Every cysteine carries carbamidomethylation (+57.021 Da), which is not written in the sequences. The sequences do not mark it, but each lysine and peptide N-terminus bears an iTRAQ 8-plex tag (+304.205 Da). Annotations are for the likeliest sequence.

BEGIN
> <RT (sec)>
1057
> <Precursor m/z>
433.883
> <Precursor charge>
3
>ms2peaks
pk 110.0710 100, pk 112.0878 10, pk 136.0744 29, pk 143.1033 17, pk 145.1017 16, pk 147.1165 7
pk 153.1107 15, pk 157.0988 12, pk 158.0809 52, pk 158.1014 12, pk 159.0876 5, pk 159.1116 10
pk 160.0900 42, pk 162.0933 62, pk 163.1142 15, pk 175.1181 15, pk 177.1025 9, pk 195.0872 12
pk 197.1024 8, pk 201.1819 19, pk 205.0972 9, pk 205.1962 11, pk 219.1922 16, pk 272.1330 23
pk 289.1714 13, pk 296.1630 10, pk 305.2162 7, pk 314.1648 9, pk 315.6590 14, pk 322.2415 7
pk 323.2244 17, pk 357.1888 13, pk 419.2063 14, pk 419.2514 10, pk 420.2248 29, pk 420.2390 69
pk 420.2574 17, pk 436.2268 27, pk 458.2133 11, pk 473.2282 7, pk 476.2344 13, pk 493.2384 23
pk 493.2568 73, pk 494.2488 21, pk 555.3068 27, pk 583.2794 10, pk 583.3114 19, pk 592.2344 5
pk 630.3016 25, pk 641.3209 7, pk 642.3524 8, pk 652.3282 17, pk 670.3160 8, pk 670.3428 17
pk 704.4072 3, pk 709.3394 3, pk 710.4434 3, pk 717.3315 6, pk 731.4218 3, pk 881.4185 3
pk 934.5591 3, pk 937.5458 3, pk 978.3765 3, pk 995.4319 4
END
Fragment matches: [(175.1181, "y1"), (436.2268, "y4"), (493.2568, "y5"), (630.3016, "y6"), (315.6590, "y6²⁺"), (717.3315, "y7"), (420.2390, "b1"), (583.3114, "b2"), (670.3428, "b3"), (272.1330, "y3-NH3"), (419.2063, "y4-NH3"), (476.2344, "y5-NH3"), (652.3282, "b3-H2O"), (555.3068, "a2"), (642.3524, "a3"), (177.1025, "internal GF-CO"), (195.0872, "internal HG"), (205.0972, "internal GF"), (110.0710, "imm H"), (112.0878, "imm R-NH3"), (136.0744, "imm Y")]
Call: DYSHGFGGR, probability 99%
Modifications: only the fixed ones
Intensity explained: 48%
Bond coverage: 6 of 8
From protein: SH3 domain-containing protein (HCLS1, A0ABI7YSE6)
Species: Felis catus
Neutral mass: 1298.627 Da
Order taken from the database: F6-G8

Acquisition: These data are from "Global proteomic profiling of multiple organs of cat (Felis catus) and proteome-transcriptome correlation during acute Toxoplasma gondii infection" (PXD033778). The sample originates from Felis catus. Recorded for this sample: time: 7 days post-infection. The proteins were cleaved with trypsin. Acquisition was done on TripleTOF 5600.